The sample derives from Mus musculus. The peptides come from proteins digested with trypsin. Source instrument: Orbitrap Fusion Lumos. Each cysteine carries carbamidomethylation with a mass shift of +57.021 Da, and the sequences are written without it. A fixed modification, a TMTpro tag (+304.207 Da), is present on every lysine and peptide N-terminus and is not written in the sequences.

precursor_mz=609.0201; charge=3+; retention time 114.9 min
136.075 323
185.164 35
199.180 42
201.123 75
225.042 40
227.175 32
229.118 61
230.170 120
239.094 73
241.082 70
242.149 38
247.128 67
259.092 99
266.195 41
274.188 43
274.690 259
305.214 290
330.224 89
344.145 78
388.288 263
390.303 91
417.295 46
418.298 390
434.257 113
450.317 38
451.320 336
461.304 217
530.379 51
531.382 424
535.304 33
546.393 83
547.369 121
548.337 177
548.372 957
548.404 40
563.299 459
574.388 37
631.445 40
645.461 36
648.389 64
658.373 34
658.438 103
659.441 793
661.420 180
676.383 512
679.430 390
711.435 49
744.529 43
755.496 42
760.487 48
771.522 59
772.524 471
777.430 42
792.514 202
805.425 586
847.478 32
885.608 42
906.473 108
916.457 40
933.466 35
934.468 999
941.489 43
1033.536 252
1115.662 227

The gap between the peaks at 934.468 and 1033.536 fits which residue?
The difference is 99.068, which corresponds to valine (V), residue mass 99.068.

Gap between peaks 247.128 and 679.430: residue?
Taking the difference yields 432.302, in agreement with lysine (K) with a TMTpro tag, residue mass 432.302.

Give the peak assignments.
mz,ion
247.128,y2
679.430,y3
792.514,y4
434.257,b1
563.299,b2
676.383,b3
805.425,b4
934.468,b5
1033.536,b6
847.478,b9^2+
229.118,y2-18
661.420,y3-18
658.373,b3-18
916.457,b5-18
535.304,a2
648.389,a3
777.430,a4
906.473,a5
645.461,int(VIK)
760.487,int(VIKD)
305.214,tag ion

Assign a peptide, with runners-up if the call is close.
EELEEVIKDI [high, 99%]
Probably mixed in: IIQLLDDYPK (3+, m/z 609.37): y1 451.320, b2 531.382, y2 548.372, b3 659.441, y3 711.435, b4 772.524, b5 885.608, y5 941.489, b7 1115.662